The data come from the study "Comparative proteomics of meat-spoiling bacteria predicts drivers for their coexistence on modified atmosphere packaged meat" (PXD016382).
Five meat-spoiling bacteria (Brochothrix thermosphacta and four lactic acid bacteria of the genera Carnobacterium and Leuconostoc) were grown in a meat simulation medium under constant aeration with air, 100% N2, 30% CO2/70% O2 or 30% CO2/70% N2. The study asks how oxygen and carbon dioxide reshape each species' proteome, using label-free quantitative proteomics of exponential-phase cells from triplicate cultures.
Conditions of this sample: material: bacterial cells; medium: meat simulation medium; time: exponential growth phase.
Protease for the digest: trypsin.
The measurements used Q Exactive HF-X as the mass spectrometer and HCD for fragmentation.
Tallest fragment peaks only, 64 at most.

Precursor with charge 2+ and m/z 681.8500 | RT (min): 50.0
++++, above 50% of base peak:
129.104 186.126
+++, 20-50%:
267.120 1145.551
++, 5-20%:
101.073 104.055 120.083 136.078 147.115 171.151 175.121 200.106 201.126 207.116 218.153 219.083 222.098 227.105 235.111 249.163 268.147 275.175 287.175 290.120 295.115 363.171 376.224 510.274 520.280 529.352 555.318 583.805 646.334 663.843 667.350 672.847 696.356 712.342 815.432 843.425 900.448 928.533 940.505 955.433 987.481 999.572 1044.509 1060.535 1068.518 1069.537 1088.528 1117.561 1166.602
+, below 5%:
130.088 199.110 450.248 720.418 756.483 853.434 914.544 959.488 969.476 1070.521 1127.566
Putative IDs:
* [-17.0265]-QRIEWFGSTGKA [highly likely]
Mods: cyclisation to pyroglutamate on the N-terminus
Error: +9.3 ppm
Backbone bonds with an ion: 8 of 11
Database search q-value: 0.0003
Species: Carnobacterium divergens
Order not shown by the fragments: Q1-R2, I3-E4, K11-A12
Identified fragments: 101.07 imm(Q) | 120.08 imm(F) | 201.13 y2-NH3 | 218.15 y2 | 268.15 b2 | 275.18 y3 | 287.18 internal TGK | 376.22 y4 | 510.27 b4 | 520.28 y6 | 667.35 y7 | 672.85 precursor-H2O++ | 696.36 b5 | 815.43 a6 | 843.43 b6 | 853.43 y8 | 900.45 b7 | 959.49 a8 | 969.48 b8-H2O | 987.48 b8 | 1060.54 a9 | 1070.52 b9-H2O | 1088.53 b9 | 1117.56 a10 | 1145.55 b10